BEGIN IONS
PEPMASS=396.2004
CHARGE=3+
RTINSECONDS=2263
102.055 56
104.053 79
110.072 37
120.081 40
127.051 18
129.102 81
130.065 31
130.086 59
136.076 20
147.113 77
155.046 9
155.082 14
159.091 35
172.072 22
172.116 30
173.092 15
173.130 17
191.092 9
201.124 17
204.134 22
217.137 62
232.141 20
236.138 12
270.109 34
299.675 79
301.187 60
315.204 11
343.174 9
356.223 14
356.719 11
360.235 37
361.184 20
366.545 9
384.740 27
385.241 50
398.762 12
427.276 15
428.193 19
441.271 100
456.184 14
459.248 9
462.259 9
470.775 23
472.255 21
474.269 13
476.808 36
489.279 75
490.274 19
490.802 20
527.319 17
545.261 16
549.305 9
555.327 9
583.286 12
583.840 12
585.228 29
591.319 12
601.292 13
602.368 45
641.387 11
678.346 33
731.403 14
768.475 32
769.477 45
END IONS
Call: PGDWELEGRK
Assignment confidence: high
Mods: none; Precursor error: +1.3 ppm; Intensity explained: 36%; Backbone bonds with an ion: 8 of 9; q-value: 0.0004; From protein: Rho guanine nucleotide exchange factor 33 (Arhgef33, Q8BW86); Protein positions: 544-553; Order not shown by the fragments: G8-R9
Assigned peaks:
147.113,y1+
360.235,y3+
489.279,y4+
602.368,y5+
731.403,y6+
459.248,y7++
545.261,y9++
155.082,b2+
270.109,b3+
456.184,b4+
585.228,b5+
129.102,y1-H2O+
130.086,y1-NH3+
472.255,y4-NH3+
236.138,y4-H2O++
428.193,a4+
343.174,int. EGR
102.055,immonium E
159.091,immonium W

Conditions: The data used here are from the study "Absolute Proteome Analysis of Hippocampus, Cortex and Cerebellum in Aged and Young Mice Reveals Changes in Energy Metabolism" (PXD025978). Source organism: Mus musculus. Conditions of this sample: strain: C57BL/10J; extract: SDS lysate, MED FASP LysC and trypsin digest. Protein cleavage by trypsin. Spectra were acquired by HCD fragmentation; the instrument was Q Exactive HF.